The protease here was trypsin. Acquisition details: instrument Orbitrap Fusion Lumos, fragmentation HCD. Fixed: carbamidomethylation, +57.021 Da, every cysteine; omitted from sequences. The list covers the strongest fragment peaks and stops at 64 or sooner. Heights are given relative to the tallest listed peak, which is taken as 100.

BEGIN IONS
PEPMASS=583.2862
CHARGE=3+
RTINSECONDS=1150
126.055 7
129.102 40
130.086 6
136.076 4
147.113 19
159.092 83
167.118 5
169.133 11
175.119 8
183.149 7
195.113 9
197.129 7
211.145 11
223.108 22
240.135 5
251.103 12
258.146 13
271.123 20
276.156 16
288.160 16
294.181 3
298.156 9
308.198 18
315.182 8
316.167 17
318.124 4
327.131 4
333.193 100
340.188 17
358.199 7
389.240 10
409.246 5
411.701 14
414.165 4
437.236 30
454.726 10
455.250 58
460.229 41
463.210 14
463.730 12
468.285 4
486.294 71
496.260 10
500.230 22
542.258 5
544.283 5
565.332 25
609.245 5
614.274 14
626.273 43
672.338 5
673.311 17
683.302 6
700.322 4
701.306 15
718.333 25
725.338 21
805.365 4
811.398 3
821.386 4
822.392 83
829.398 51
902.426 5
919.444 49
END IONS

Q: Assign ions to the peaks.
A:
y1: 175.119
y4: 463.210
y5: 626.273
y6: 725.338
y7: 822.392
y7²⁺: 411.701
y8: 919.444
y8²⁺: 460.229
b4: 500.230
b5: 614.274
b6: 701.306
b7: 829.398
b8²⁺: 463.730
y2-NH3: 318.124
y5-NH3: 609.245
y7-NH3: 805.365
y8-NH3: 902.426
y12-H2O²⁺: 673.311
b2-NH3: 271.123
b6-H2O: 683.302
b7-H2O: 811.398
b8-H2O²⁺: 454.726
internal-PPV: 294.181
internal-PDN: 327.131
internal-PDNS: 414.165
internal-PDNSK: 542.258
Y immonium: 136.076

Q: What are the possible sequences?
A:
1. MRPDNSKPPVYGACR, probability 99%

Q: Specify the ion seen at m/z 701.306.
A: m/z 701.306 is due to b6, that is, the first 6 residues (MRPDNS), charge 1+.

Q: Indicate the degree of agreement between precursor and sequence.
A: +4.2 ppm, based on a calculated m/z of 583.2837.

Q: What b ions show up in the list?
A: b4, b5, b6, b7 and b8.

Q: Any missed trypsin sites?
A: No, none.